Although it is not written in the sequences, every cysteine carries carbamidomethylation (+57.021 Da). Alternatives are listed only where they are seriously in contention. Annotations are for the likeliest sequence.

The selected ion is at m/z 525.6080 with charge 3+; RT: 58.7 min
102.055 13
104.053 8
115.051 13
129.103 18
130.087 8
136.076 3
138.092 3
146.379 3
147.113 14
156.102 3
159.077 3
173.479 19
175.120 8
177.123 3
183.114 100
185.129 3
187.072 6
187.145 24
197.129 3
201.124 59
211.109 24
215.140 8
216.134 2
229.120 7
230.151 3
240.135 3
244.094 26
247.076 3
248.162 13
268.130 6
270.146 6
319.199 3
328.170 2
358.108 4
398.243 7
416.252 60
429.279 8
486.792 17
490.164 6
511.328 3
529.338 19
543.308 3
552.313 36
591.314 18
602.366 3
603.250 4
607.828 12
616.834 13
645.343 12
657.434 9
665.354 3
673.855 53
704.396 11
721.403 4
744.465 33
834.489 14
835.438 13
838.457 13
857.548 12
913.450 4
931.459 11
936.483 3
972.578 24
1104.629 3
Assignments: y1+ 147.113; y2+ 248.162; y3+ 319.199; y4+ 416.252; y5+ 529.338; y6+ 657.434; y7+ 744.465; y8+ 857.548; y8++ 429.279; y9+ 972.578; y9++ 486.792; y10++ 552.313; y11++ 616.834; y12++ 645.343; y13++ 673.855; b2+ 229.120; b6+ 603.250; y1-H2O+ 129.103; y1-NH3+ 130.087; y2-H2O+ 230.151; y4-H2O+ 398.243; y5-H2O+ 511.328; y10-H2O++ 543.308; y11-H2O++ 607.828; b2-H2O+ 211.109; b3-H2O+ 268.130; a1+ 102.055; a2+ 201.124; internal-GG 115.051; internal-GE-CO 159.077; internal-GE 187.072; internal-SK 216.134; internal-GGE 244.094; internal-MD 247.076; internal-PAT 270.146; immonium M 104.053
Plausible peptides:
- EVGGEMDLSKLPATK: 0.99
Modified residues: none
Theoretical neutral mass: 1573.8022 Da
Share of listed intensity explained: 66%
Protein's organism: Nitratidesulfovibrio vulgaris
Observed mass: 1573.802 Da
Residues the ladder does not order: E1-V2

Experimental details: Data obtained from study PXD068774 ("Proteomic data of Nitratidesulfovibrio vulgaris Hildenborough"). Organism(s): Nitratidesulfovibrio vulgaris str. Hildenborough. Experimental condition: strain: Hildenborough DSM 644; material: whole cell pellet; treatment: no sulfamethoxazole; dose: 0 µM; medium: hydrogen, acetate, sulfate; time: day 31, late stationary phase; extract: tryptic digest of crude extract. Peptides were produced with trypsin as the protease. How were the spectra acquired? On Orbitrap Fusion, using HCD.